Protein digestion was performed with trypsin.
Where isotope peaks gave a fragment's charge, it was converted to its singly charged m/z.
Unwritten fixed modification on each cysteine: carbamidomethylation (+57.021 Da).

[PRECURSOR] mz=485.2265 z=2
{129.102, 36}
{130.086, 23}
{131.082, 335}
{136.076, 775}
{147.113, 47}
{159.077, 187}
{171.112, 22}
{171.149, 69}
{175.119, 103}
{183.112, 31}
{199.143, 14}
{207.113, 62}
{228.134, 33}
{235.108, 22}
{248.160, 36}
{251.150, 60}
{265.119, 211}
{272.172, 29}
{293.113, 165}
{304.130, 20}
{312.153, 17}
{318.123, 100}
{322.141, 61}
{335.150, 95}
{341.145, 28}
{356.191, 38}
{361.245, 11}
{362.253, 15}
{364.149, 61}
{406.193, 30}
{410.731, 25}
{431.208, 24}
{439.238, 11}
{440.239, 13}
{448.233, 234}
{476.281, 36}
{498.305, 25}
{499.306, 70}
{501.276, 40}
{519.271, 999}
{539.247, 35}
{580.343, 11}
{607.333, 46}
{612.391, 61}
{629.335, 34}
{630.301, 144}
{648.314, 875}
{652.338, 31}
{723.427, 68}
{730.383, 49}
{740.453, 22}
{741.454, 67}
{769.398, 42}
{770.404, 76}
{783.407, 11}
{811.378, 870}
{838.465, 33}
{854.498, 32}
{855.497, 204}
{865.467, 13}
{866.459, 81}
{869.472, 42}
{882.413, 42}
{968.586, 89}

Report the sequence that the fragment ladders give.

A neutral mass of 968.438 Da follows from the precursor at m/z 485.2265 with charge 2+.

The y ions, taken from the C-terminus, build up from water plus a proton (19.018):
y1 175.119: +156.101 = R
y2 335.150: +160.031 = C(+57.02)
y3 448.233: +113.083 = L/I
y4 519.271: +71.038 = A
y5 648.314: +129.043 = E
y6 811.378: +163.064 = Y
y7 882.413: +71.035 = A
From the last y ion up to MH+: 87.03 = S

b fragments, read from the N-terminus, starting with one proton (1.007):
b2 159.077: +158.070 = a gap consistent with A + S, or G + T
b3 322.141: +163.064 = Y

The spectrum matches SAYEALCR, whose calculated mass is 968.439 Da. These steps cannot tell L from I.

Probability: 99%
Explained peaks:
y4	519.271
y5	648.314
y6	811.378
immonium Y	136.076
a2	131.082
y3	448.233
int(YE-28)	265.119
b2	159.077
int(YE)	293.113
y5-18	630.301
y1	175.119
y2-17	318.123
y2	335.150
int(AY-28)	207.113
int(AYE)	364.149
b3	322.141
y7	882.413
y6(2+)	406.193
y3-17	431.208
int(AY)	235.108
b3-18	304.130